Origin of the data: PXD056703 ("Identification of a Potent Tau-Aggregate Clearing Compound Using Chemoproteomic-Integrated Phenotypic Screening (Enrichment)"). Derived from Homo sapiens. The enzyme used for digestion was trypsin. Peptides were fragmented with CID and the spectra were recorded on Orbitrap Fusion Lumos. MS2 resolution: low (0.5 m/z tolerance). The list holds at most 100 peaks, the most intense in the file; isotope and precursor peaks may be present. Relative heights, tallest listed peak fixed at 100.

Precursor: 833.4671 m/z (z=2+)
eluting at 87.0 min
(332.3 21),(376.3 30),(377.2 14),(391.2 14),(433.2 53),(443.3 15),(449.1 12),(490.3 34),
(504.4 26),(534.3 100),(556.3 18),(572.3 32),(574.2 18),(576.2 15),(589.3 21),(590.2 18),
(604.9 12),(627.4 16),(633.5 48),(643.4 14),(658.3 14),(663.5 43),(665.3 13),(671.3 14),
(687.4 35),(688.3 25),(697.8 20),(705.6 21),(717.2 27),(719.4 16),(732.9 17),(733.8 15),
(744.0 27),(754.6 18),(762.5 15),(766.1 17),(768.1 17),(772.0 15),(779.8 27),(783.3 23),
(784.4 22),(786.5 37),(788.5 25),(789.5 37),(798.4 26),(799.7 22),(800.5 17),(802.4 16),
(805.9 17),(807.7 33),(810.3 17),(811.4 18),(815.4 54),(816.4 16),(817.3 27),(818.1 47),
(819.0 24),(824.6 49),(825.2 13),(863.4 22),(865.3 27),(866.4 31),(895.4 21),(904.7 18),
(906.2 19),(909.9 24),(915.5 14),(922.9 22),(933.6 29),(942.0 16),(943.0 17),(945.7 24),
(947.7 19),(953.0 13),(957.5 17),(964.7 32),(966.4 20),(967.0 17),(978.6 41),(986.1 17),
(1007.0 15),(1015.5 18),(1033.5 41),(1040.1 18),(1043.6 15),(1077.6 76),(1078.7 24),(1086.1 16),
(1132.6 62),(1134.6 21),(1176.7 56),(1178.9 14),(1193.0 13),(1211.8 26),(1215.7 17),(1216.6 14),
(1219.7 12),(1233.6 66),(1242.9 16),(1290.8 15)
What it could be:
1. LYNVVVDTEVTGK[TMT6plex]	0.99
Modifications: a TMT 6/10/11-plex tag on K13
Elemental formula: C72[13C]4H125N16[15N]O24
Monoisotopic mass: 1664.9188 Da
Share of listed intensity explained: 33%
Bond coverage: 10 of 12
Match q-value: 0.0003
Organism: Homo sapiens
Precursor neutral mass: 1664.920 Da
Order not shown by the fragments: L1-N3
Annotation:
376.3 y1
391.2 b3
433.2 y2
490.3 b4
534.3 y3
572.3 b5-NH3
589.3 b5
633.5 y4
671.3 b6-NH3
762.5 y5
824.6 precursor-H2O²⁺
863.4 y6
978.6 y7
1015.5 b9-H2O
1033.5 b9
1077.6 y8
1078.7 y8 13C
1132.6 b10
1176.7 y9
1233.6 b11